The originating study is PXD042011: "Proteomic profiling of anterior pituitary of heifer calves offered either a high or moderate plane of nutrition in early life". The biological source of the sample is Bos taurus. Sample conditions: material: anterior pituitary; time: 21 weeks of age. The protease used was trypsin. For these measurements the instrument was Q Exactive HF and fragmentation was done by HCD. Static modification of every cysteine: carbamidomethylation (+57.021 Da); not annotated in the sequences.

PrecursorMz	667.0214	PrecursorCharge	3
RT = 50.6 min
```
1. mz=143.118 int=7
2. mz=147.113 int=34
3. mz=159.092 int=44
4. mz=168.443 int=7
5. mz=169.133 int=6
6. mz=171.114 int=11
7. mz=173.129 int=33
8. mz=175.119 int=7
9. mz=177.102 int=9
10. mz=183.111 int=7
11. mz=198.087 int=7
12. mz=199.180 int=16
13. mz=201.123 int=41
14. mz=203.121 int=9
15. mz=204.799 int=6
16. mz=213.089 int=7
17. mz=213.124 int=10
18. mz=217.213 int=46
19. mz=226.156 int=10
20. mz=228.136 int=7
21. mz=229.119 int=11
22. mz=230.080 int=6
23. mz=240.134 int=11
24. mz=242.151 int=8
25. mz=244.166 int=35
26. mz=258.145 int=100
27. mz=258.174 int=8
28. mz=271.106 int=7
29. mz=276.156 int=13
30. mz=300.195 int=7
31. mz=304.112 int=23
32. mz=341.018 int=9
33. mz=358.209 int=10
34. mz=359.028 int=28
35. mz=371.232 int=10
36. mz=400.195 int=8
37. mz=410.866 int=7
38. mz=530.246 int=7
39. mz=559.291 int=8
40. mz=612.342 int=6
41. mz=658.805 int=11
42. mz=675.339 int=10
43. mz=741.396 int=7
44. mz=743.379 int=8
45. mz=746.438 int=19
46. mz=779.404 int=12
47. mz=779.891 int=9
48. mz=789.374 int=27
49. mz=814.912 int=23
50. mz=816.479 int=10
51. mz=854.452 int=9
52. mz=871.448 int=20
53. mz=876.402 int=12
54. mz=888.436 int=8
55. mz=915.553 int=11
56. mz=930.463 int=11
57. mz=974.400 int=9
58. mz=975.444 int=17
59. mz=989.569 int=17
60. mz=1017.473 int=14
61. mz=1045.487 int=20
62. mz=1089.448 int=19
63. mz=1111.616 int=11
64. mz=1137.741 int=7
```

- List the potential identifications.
  SGLLAGDRLVEVNGENVEK - high

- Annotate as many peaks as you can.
  147.113 is y1, 240.134 is b3-18, 242.151 is internal LAG, 258.145 is b3, 276.156 is y2, 371.232 is b4, 400.195 is internal AGDR, 675.339 is y6, 779.404 is y14^2+, 789.374 is y7, 814.912 is y15^2+, 871.448 is y16^2+, 888.436 is y8, 1017.473 is y9, 1111.616 is b11

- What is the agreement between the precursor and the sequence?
  That is an error of +2.1 ppm, since the calculated m/z is 667.0200.

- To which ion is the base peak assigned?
  At m/z 258.145 the ion is b3, which denotes the first 3 residues (SGL), charge 1+.

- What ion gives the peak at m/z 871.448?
  Assignment for m/z 871.448: y16^2+, i.e. the last 16 residues (LAGDRLVEVNGENVEK), charge 2+.

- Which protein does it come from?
  Na(+)/H(+) exchange regulatory cofactor NHE-RF1 (NHERF1, Q3SZK8), residues 51 to 69.